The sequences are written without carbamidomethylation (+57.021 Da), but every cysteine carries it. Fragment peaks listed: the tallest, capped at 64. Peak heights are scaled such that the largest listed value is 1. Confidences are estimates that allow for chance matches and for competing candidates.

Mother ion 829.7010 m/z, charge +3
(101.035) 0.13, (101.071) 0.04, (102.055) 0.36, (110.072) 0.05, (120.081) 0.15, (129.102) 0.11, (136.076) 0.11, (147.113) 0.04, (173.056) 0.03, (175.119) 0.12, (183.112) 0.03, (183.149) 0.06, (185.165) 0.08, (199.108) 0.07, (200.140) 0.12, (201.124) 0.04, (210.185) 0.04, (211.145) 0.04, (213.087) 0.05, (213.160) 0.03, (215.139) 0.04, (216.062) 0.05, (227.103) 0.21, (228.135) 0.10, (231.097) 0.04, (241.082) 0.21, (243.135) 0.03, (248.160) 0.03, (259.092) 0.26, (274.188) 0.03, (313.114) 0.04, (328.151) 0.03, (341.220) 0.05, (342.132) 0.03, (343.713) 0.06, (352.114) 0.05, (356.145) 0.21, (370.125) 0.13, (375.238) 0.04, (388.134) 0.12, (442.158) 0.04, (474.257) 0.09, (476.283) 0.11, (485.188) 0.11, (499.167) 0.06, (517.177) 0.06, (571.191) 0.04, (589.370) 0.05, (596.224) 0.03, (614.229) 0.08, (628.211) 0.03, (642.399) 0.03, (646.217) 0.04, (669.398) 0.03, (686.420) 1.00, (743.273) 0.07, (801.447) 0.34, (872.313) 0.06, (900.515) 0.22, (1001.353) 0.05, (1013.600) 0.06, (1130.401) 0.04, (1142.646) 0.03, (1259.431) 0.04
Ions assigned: y6 = 686.420; imm E = 102.055; y7 = 801.447; y8 = 900.515; int(PEE) = 356.145; b1 = 101.035; int(EEE-H2O) = 370.125; y1 = 175.119; int(EEE) = 388.134; int(PEEE) = 485.188; y4 = 476.283; int(PEEEE) = 614.229; int(PEEEEE) = 743.273; y9 = 1013.600; y6++ = 343.713; int(EEEE) = 517.177; b2 = 216.062; y5 = 589.370; y3 = 375.238; b4 = 442.158; b3 = 313.114; y10 = 1142.646; int(DPE) = 342.132; y2 = 274.188; y6-NH3 = 669.398
Proposed sequence: [Carbamyl]-GDPEEEEEEEEELVDPLTTVR
Chance of being right: 99%
Formula: C102H159N25O47; Precursor error: -0.3 ppm; Share of listed intensity explained: 57%; Observed mass: 2486.081 Da

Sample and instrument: The biological material was derived from Homo sapiens. Fragmented by HCD.